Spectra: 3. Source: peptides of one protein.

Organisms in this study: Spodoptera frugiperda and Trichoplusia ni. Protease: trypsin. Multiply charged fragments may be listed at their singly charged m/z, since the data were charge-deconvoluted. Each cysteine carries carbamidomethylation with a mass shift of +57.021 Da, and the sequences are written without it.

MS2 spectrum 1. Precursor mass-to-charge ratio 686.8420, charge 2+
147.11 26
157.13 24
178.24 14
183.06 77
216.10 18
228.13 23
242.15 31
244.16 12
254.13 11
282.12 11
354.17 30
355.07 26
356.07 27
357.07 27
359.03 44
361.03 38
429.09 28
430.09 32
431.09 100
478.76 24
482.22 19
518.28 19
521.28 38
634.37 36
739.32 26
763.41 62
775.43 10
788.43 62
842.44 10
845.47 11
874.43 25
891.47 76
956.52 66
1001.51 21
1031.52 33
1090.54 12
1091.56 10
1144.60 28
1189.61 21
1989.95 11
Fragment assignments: y_1+ 147.11 | b_3+ 354.17 | b_4+ 482.22 | y_4+ 521.28 | y_5+ 634.37 | b_6+ 739.32 | y_6+ 763.41 | y_7-NH3+ 874.43 | y_7+ 891.47 | y_8-H2O+ 1001.51
Best candidate: [-17.0265]-QELQQELNM[+15.9949]LK, almost certain

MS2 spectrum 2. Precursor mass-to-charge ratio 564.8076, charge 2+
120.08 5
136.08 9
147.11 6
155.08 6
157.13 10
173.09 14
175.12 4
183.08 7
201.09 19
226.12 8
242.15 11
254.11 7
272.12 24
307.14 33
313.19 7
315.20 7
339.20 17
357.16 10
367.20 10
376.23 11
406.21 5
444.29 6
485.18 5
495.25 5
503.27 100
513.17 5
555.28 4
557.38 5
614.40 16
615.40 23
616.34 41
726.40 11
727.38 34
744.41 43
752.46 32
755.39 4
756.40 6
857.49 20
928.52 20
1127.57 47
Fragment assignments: y_1+ 147.11 | a_2+ 173.09 | b_2-H2O+ 183.08 | b_2+ 201.09 | internal IQ 242.15 | b_3-H2O+ 254.11 | b_3+ 272.12 | y_2+ 307.14 | internal AIQ 313.19 | internal QLP 339.20 | internal PVC 357.16 | b_4-H2O+ 367.20 | y_3+ 406.21 | b_5-H2O+ 495.25 | y_4+ 503.27 | y_5+ 616.34 | y_6-NH3+ 727.38 | y_6+ 744.41 | y_7+ 857.49 | y_8+ 928.52
Best candidate: EAAIQLPVCK, almost certain

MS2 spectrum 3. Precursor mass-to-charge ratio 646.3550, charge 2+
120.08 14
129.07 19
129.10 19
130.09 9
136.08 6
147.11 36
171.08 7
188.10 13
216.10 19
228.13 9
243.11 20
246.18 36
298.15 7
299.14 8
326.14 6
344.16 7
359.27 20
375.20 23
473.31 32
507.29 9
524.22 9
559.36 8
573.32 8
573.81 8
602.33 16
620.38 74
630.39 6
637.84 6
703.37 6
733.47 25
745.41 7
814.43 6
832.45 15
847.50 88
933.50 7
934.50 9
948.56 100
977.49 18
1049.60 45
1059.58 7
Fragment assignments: immonium F 120.08 | b_2+ 129.07 | y_1-H2O+ 129.10 | y_1-NH3+ 130.09 | y_1+ 147.11 | internal NT-CO 188.10 | internal NT 216.10 | internal NI 228.13 | b_3+ 243.11 | y_2+ 246.18 | b_4-H2O+ 326.14 | b_4+ 344.16 | y_3+ 359.27 | internal NIF 375.20 | y_4+ 473.31 | y_10-H2O++ 573.32 | y_10-NH3++ 573.81 | y_5+ 620.38 | parent-NH3++ 637.84 | y_6+ 733.47 | y_7+ 847.50 | y_8+ 948.56 | y_9+ 1049.60
Best candidate: GANTTNIFNIVK, almost certain

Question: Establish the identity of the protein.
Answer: RNA helicase (LOC113502214, A0A7E5WGD4, Trichoplusia ni).

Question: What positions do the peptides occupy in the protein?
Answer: EAAIQLPVCK (18-27), GANTTNIFNIVK (354-365), QELQQELNMLK (814-824).

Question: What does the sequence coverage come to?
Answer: Residues covered: 33; residues in the protein: 1030; coverage: 3%.